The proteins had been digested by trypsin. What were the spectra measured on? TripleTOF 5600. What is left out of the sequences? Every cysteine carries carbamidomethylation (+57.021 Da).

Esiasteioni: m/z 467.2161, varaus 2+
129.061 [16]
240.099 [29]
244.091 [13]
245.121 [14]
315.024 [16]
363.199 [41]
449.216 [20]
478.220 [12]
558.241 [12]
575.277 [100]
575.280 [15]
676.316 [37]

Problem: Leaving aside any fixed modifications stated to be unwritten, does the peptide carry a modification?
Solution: The answer is no.

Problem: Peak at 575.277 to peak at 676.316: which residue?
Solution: The gap comes to 101.039. The residue that fits is threonine (T), residue mass 101.048.

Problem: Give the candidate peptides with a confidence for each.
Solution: EQTPDTSR
Confidence: very high, 99%

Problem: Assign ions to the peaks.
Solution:
- y3, 363.199
- y4, 478.220
- y5, 575.277
- y6, 676.316
- y2-NH3, 245.121
- y5-NH3, 558.241
- b2-H2O, 240.099